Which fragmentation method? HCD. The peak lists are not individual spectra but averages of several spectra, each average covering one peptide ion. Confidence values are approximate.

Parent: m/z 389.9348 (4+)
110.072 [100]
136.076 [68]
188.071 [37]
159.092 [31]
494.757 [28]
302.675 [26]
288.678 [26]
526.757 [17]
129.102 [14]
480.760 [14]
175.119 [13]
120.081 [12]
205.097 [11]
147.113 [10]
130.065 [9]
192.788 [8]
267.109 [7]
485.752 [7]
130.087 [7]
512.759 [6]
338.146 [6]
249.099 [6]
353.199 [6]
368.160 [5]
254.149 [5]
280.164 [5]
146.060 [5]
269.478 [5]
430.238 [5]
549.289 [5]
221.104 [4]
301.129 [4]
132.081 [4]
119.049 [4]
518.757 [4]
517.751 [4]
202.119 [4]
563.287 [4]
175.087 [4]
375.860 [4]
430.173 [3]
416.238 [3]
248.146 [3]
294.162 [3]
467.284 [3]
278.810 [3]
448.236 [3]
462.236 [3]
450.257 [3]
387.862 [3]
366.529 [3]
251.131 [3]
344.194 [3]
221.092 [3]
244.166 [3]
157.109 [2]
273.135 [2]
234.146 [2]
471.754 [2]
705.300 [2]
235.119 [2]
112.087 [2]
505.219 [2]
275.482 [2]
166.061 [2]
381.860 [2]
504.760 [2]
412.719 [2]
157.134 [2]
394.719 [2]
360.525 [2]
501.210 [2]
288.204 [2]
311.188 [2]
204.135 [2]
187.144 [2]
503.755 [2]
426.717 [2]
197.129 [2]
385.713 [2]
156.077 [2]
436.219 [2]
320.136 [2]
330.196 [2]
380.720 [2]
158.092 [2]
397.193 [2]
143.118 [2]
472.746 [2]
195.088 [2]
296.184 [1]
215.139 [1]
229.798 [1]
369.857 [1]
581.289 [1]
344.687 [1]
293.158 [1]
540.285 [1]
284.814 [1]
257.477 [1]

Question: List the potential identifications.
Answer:
#1 RRPGHM[+15.9949]TAEHYW (0.99)

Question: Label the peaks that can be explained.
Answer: [(110.072, "imm. H"), (112.087, "imm. R-NH3"), (136.076, "imm. Y"), (157.109, "b2++"), (159.092, "imm. W"), (195.088, "int(GH)"), (202.119, "b5+++"), (205.097, "y1"), (234.146, "b4++"), (249.099, "int(EH-H2O)"), (251.131, "b6+++"), (267.109, "int(EH)"), (273.135, "int(HY-CO)"), (284.814, "b7+++"), (294.162, "b5-NH3++"), (296.184, "b2-NH3"), (301.129, "int(HY)"), (302.675, "b5++"), (311.188, "int(RPG)"), (320.136, "int(AEH-H2O)"), (338.146, "int(AEH)"), (368.160, "y2"), (397.193, "b10+++"), (426.717, "b7++"), (430.173, "int(EHY)"), (448.236, "int(RPGH)"), (450.257, "b4-NH3"), (462.236, "b8++"), (467.284, "b4"), (501.210, "int(AEHY)"), (505.219, "y3"), (517.751, "b9-H2O++"), (526.757, "b9++"), (705.300, "y5")]

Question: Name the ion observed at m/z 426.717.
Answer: It is b7++ at m/z 426.717: the first 7 residues (RRPGHMT), charge 2+.